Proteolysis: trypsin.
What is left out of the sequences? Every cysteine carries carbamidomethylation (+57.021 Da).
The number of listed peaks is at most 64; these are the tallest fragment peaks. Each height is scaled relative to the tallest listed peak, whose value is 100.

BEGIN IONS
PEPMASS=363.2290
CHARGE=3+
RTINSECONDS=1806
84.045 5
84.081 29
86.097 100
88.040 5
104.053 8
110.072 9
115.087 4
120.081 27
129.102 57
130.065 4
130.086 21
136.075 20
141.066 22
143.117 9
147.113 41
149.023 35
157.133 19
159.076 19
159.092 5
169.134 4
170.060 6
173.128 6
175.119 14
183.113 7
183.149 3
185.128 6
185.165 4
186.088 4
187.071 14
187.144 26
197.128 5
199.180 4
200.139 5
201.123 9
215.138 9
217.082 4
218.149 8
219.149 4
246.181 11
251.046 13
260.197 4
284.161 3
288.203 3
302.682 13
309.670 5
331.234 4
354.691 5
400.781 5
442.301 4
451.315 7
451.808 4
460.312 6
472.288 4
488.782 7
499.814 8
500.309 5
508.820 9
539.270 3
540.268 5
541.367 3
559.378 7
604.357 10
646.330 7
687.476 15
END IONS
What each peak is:
m/z 84.081: K-NH3 immonium
m/z 86.097: L/I immonium
m/z 129.102: y1-H2O
m/z 130.086: y1-NH3
m/z 147.113: y1
m/z 159.076: a2
m/z 187.071: b2
m/z 246.181: y2
m/z 400.781: y7^2
m/z 442.301: y4-H2O
m/z 460.312: y4
m/z 499.814: y9-H2O^2
m/z 500.309: y9-NH3^2
m/z 508.820: y9^2
m/z 541.367: y5-H2O
m/z 559.378: y5
m/z 687.476: y6
First choice: AN[Deamidated]TLKVTLVK
ID confidence: high, 99%
Mods: deamidation on N2 | Chemical formula: C49H90N12O15 | Precursor error: +0.3 ppm | Intensity explained: 47% | Bonds covered: 8 of 9 | Order taken from the database: T7-L8